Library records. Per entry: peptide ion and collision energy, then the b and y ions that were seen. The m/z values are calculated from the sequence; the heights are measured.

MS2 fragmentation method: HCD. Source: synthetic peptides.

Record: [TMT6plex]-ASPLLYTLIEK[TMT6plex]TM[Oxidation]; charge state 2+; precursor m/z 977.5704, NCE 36
    166.05; 1 y1
    301.21; 67 b1
    388.24; 100 b2
    485.29; 3 b3
    598.38; 45 b4
    624.36; 9 y3
    711.46; 52 b5
    753.40; 9 y4
    844.52; 34 b11^2
    866.49; 7 y5
    874.52; 29 b6
    895.05; 16 b12^2
    975.57; 21 b7
    979.57; 4 y6
    1080.62; 5 y7
    1088.66; 17 b8
    1201.74; 14 b9
    1243.68; 4 y8
    1330.78; 11 b10

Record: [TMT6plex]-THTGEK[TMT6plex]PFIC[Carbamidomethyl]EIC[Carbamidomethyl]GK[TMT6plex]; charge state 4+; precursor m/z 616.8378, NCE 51
    217.15; 6 y2^2
    234.64; 21 b2^2
    285.17; 19 b3^2
    297.17; 6 y3^2
    313.68; 17 b4^2
    331.22; 47 b1
    371.55; 36 b6^3
    376.28; 83 y1
    378.20; 23 b5^2
    403.90; 7 b7^3
    433.30; 100 y2
    468.28; 55 b2
    556.83; 47 b6^2
    569.32; 14 b3
    593.33; 98 y3
    626.35; 12 b4
    678.89; 10 b8^2
    706.41; 13 y4
    755.39; 30 b5
    815.44; 11 b10^2

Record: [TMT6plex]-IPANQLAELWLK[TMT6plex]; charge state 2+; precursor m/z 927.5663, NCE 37
    343.25; 100 b1
    376.28; 45 y1
    440.31; 3 b2
    489.36; 32 y2
    511.34; 6 b3
    625.39; 6 b4
    675.44; 36 y3
    753.45; 10 b5
    756.44; 3 y11^2
    788.52; 21 y4
    866.53; 7 b6
    917.57; 13 y5
    937.57; 5 b7
    988.60; 18 y6
    1066.61; 11 b8
    1101.69; 8 y7
    1179.69; 8 b9
    1229.75; 2 y8
    1343.79; 2 y9
    1365.77; 2 b10
    1414.83; 2 y10
    1478.86; 1 b11
    1511.88; 22 y11

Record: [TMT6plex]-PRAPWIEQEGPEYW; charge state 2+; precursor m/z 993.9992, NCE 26
    205.10; 5 y1
    368.16; 23 y2
    483.32; 9 b2
    540.31; 10 b7^2
    554.36; 12 b3
    594.26; 21 y4
    604.34; 5 b8^2
    651.28; 19 y5
    668.86; 28 b9^2
    697.37; 18 b10^2
    745.90; 5 b11^2
    780.32; 5 y6
    810.42; 100 b12^2
    837.49; 9 b5
    891.95; 86 b13^2
    908.38; 9 y7
    950.58; 17 b6
    1079.62; 22 b7
    1207.68; 9 b8
    1336.72; 17 b9
    1393.74; 10 b10

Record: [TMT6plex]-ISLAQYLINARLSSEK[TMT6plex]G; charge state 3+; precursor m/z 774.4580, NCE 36
    343.25; 61 b1
    430.29; 35 b2
    433.30; 30 y2
    538.82; 6 y8^2
    543.37; 26 b3
    562.34; 5 y3
    595.84; 6 y9^2
    614.41; 29 b4
    649.37; 15 y4
    652.38; 6 y10^2
    708.92; 7 y11^2
    736.40; 38 y5
    736.94; 27 b11^2
    742.47; 57 b5
    790.45; 13 y12^2
    849.49; 32 y6
    854.48; 13 y13^2
    890.00; 35 y14^2
    905.53; 41 b6
    945.04; 13 b15^2
    946.54; 22 y15^2
    990.06; 100 y16^2
    1018.61; 25 b7
    1131.70; 10 b8
    1190.67; 5 y9

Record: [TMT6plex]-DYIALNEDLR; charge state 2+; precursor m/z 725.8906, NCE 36
    175.12; 19 y1
    288.20; 100 y2
    345.20; 19 b1
    403.23; 4 y3
    508.26; 11 b2
    621.34; 9 b3
    692.38; 10 b4
    805.47; 4 b5
    830.44; 2 y7
    919.51; 2 b6
    943.52; 1 y8
    1106.58; 2 y9
    1163.58; 5 b8

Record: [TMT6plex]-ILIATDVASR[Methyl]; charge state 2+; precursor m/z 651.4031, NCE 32
    189.13; 39 y1
    276.17; 3 y2
    343.25; 100 b1
    347.20; 4 y3
    446.27; 96 y4
    456.34; 63 b2
    561.30; 6 y5
    569.42; 42 b3
    640.46; 24 b4
    662.35; 13 y6
    733.38; 35 y7
    741.51; 7 b5
    846.47; 30 y8
    856.53; 56 b6
    955.60; 11 b7
    959.55; 50 y9
    1026.64; 11 b8
    1113.67; 8 b9

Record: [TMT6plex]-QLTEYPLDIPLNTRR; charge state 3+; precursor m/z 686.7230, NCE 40
    175.12; 42 y1
    330.20; 2 y5^2
    331.22; 7 y2
    358.23; 33 b1
    378.73; 49 y6^2
    432.27; 4 y3
    435.27; 45 y7^2
    471.31; 24 b2
    546.31; 4 y4
    572.36; 28 b3
    597.85; 8 y10^2
    659.39; 6 y5
    679.38; 8 y11^2
    701.40; 100 b4
    756.45; 24 y6
    794.43; 2 y13^2
    850.97; 3 y14^2
    864.47; 56 b5
    869.53; 11 y7
    942.53; 5 b14^2
    984.56; 5 y8
    1097.64; 4 y9
    1189.63; 19 b8
    1194.70; 6 y10